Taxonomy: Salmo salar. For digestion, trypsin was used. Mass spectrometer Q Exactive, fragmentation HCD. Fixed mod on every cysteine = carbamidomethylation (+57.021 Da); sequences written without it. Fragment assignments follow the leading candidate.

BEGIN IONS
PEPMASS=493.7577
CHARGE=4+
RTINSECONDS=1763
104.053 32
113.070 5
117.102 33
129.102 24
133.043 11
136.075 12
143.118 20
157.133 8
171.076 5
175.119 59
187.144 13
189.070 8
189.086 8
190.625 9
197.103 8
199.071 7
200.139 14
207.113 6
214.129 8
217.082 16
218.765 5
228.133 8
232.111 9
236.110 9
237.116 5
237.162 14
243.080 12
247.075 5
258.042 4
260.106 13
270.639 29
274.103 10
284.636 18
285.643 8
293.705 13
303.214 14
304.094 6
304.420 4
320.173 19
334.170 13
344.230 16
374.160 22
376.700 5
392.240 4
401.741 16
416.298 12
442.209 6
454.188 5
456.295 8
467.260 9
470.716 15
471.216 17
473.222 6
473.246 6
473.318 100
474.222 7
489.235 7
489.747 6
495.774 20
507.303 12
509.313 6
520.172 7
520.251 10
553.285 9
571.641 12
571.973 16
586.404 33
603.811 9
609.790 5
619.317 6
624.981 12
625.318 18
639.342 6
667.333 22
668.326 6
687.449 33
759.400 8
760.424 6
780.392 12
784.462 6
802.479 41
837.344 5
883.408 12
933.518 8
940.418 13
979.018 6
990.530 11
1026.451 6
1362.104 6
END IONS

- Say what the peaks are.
  - 175.12: y1
- 303.21: y2
- 416.30: y3
- 473.32: y4
- 237.16: y4^2
- 586.40: y5
- 293.71: y5^2
- 687.45: y6
- 344.23: y6^2
- 802.48: y7
- 401.74: y7^2
- 933.52: y8
- 467.26: y8^2
- 990.53: y9
- 495.77: y9^2
- 553.29: y10^2
- 603.81: y11^2
- 571.64: y16^3
- 624.98: y17^3
- 260.11: b2
- 473.22: b4
- 237.12: b4^2
- 285.64: b5^2
- 667.33: b6
- 334.17: b6^2
- 520.25: b10^2
- 200.14: y3-NH3^2
- 456.30: y4-NH3
- 784.46: y7-H2O
- 232.11: a2
- 639.34: a6
- 189.07: int. GM
- 189.09: int. TD-CO
- 199.07: int. TD-H2O
- 214.13: int. GR
- 217.08: int. TD
- 247.08: int. MD
- 274.10: int. TDG
- 304.09: int. DGM
- 374.16: int. CGR
- 471.22: int. CGRP
- 104.05: immonium M
- 133.04: immonium C(cam)
- 571.97: y16^3 iso1
- 625.32: y17^3 iso1

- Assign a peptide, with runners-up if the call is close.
  VCGRPPVTDGMDTLGLKR (99%)

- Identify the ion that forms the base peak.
  Assignment for m/z 473.318: y4, i.e. the last 4 residues (GLKR), charge 1+.

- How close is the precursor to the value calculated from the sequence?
  -0.7 ppm, based on a calculated m/z of 493.7580.

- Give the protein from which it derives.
  Beta-2-glycoprotein 1 (LOC106585643, A0A1S3PIP9), residues 24 to 41.